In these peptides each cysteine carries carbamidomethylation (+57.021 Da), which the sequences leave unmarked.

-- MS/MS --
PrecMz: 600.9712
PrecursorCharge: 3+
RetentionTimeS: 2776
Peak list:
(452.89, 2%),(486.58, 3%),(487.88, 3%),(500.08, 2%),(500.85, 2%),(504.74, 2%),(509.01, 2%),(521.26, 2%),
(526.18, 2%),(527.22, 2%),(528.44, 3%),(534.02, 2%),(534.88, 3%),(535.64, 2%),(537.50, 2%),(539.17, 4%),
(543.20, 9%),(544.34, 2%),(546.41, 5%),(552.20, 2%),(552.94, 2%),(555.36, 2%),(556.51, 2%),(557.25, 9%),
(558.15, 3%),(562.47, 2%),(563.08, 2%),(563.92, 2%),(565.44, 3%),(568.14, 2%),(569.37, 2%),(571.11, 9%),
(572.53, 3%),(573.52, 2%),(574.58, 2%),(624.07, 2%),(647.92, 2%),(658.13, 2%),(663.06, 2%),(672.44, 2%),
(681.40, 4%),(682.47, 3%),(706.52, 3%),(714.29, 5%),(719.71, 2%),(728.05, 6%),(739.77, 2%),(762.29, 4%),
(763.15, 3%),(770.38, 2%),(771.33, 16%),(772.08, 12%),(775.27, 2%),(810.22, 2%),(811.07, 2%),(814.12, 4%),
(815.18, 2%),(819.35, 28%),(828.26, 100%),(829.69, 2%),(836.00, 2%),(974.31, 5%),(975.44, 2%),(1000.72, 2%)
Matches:
1) DGGEQHVNHPKAIASLQ [0.90]
Formula: C76H121N25O26 | Calculated monoisotopic mass: 1799.8915 Da | Precursor error: +0.2 ppm | Source protein: Glutamate synthase [NADH] (glt1, Q9C102) | Protein positions: 871-887 | Order taken from the database: D1-H9, P10-A14
Fragment ions: {"974.31": "b9", "487.88": "b9 2+", "728.05": "b14 2+", "771.33": "b15 2+ +S", "828.26": "b16 2+ +L", "975.44": "b9 M+1"}

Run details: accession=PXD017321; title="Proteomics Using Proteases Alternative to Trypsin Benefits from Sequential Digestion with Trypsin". The biological source of the sample is Schizosaccharomyces pombe OY26. Sample details: strain: oy26; material: whole cell lysate; extract: in-gel digest with AspN. The proteins were cleaved with Asp-N. Note that the data were acquired on LTQ Orbitrap Elite with CID fragmentation. Fragments were measured at unit resolution, so match them within 0.5 m/z.